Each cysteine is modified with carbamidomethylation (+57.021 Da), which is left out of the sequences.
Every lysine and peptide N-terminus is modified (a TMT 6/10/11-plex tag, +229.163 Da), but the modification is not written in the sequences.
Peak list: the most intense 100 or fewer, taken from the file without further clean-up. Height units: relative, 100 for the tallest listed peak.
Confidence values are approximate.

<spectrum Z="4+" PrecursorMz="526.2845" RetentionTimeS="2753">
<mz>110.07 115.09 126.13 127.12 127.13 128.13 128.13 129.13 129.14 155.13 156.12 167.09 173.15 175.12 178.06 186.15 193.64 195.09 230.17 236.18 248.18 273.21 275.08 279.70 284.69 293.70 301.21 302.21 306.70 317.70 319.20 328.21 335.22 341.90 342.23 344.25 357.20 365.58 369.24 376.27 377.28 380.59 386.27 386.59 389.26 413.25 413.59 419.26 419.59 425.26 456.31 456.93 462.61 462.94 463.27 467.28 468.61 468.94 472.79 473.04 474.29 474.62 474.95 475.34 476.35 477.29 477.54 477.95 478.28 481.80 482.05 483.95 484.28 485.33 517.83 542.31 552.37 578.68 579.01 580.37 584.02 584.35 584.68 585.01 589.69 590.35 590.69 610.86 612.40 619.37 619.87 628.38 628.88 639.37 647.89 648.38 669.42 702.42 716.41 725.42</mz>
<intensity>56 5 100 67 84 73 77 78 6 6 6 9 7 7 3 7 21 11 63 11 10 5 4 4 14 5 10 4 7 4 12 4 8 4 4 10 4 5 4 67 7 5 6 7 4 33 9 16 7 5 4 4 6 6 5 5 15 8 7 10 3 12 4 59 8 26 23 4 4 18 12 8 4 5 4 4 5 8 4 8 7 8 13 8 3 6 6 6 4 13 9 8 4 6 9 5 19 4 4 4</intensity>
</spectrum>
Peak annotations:
- 110.07: imm(H)
- 126.13: tag reporter
- 127.12: tag reporter
- 127.13: tag reporter
- 128.13: tag reporter
- 128.13: tag reporter
- 129.13: tag reporter
- 129.14: tag reporter
- 193.64: b1++
- 230.17: tag ion
- 284.69: b3-H3PO4++
- 306.70: y3++
- 335.22: y4++
- 376.27: y1
- 377.28: y1 M+1
- 386.27: b1
- 475.34: y2
- 476.35: y2 M+1
- 612.40: y3
- 669.42: y4
Sequence: RLS(+79.97)S(+79.97)GKADGHVK
ID confidence: very strong
Modified residues: phosphorylation on S3 and phosphorylation on S4
Calculated mass: 2101.1055 Da
Precursor mass error: +1.6 ppm
Intensity explained: 58%
Bond coverage: 5 of 11

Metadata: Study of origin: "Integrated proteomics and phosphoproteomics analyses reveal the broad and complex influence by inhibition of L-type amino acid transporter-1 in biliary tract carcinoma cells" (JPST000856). Biological source: Homo sapiens. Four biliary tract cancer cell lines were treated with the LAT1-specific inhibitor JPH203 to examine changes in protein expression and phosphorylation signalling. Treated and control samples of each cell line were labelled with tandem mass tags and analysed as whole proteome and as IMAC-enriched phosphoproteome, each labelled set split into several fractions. Sample conditions: strain: HuCCT1; material: biliary tract cancer cells; extract: IMAC phosphopeptide enrichment. The protease used was trypsin. Spectra from Q Exactive.